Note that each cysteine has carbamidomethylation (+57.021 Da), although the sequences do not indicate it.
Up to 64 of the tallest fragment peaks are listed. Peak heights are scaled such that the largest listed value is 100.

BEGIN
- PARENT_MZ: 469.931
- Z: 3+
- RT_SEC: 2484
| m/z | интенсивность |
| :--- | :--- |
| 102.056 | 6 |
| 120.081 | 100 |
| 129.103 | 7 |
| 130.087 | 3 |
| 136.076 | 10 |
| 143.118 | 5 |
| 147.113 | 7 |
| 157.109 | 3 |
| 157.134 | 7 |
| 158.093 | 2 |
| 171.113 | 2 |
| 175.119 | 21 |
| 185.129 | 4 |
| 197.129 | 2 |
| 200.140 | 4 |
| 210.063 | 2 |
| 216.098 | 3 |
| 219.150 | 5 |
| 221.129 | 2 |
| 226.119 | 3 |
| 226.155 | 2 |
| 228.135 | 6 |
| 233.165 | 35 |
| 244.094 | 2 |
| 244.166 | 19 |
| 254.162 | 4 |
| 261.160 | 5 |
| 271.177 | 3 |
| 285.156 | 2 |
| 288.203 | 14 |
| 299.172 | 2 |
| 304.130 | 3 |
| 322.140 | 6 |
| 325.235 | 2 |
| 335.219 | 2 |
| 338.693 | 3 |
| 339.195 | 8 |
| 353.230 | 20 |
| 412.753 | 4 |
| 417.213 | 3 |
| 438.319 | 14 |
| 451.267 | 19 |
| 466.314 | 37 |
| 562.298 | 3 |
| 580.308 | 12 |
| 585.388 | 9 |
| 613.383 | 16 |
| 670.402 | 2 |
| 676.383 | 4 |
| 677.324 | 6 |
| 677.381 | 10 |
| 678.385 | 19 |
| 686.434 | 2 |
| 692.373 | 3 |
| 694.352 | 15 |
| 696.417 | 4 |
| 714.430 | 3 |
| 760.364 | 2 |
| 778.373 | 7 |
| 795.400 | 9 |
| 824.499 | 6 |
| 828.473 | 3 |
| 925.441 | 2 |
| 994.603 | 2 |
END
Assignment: RPVLFTNEYLR - secure, 99%
Modified residues: none
Monoisotopic mass: 1406.7670 Da
Protein match: Endothelin-converting enzyme 1-like (LOC116308221, A0A6P8J499)
Protein positions: 211-221
Neutral mass: 1406.771 Da
Specificity: one end was not made by the enzyme
Matched peaks:
mz,ion
102.056,imm. E
120.081,imm. F
136.076,imm. Y
157.109,y1-H2O+
158.093,y1-NH3+
175.119,y1+
197.129,int PV
216.098,int TN
233.165,int LF-CO
244.094,int NE
254.162,b2+
261.160,int LF
271.177,y2-NH3+
288.203,y2+
325.235,a3+
335.219,b3-H2O+
353.230,b3+
438.319,a4+
451.267,y3+
466.314,b4+
562.298,y4-H2O+
580.308,y4+
585.388,a5+
613.383,b5+
677.324,y5-NH3+
686.434,a6+
694.352,y5+
696.417,b6-H2O+
714.430,b6+
778.373,y6-NH3+
795.400,y6+
828.473,b7+
925.441,y7-NH3+

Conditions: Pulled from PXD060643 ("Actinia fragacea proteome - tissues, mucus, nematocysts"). Taxonomy: Actinia fragacea. Sample conditions: extract: SDT buffer protein extract, trypsin digest. The peptides result from digestion with trypsin. MS/MS on Q Exactive HF, fragmentation by HCD.